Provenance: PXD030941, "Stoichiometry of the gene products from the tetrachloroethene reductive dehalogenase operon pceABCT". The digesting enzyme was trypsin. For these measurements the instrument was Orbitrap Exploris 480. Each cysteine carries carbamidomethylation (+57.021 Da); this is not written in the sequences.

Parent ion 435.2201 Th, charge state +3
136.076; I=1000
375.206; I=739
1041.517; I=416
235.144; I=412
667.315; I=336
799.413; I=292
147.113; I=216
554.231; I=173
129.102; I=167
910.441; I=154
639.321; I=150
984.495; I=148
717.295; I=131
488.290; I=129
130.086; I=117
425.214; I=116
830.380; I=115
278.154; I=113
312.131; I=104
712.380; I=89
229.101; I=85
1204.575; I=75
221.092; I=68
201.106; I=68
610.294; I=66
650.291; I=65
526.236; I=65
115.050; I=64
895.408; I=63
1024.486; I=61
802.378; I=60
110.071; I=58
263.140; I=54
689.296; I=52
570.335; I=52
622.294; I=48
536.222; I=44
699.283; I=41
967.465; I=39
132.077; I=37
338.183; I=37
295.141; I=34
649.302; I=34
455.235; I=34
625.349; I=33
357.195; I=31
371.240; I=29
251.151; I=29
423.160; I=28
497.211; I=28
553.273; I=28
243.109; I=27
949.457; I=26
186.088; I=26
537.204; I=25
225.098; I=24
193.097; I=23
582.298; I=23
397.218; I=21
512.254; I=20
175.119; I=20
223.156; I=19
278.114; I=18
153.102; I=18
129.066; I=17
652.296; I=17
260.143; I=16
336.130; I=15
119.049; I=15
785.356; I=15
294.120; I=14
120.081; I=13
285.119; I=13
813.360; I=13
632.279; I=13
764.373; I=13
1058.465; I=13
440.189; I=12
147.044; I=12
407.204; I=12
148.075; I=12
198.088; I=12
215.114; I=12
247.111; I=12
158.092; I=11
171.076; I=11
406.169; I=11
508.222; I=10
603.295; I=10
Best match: VYGGQSSHIPMK - 99%
Modified residues: none; Precursor error: -0.4 ppm; Explained intensity: 71%; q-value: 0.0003; Observed mass: 1302.638 Da; Order not fixed by the main ion series: G4-Q5
Peak labels:
mz,ion
147.113,y1
278.154,y2
375.206,y3
488.290,y4
625.349,y5
712.380,y6
799.413,y7
984.495,y9
1041.517,y10
1204.575,y11
263.140,b2
129.102,y1-H2O
130.086,y1-NH3
260.143,y2-H2O
357.195,y3-H2O
910.441,y8-NH3
455.235,y8-H2O 2+
967.465,y9-NH3
1024.486,y10-NH3
512.254,y10-H2O 2+
235.144,a2
115.050,int GG
158.092,int GQ-CO
186.088,int GQ
193.097,int YG-CO
201.106,int PM-CO
221.092,int YG
223.156,int HI-CO
225.098,int SH
229.101,int PM
243.109,int GGQ
251.151,int HI
278.114,int YGG
294.120,int SSH-H2O
312.131,int SSH
338.183,int SHI
406.169,int YGGQ
425.214,int SSHI
440.189,int QSSH
110.071,immonium H
136.076,immonium Y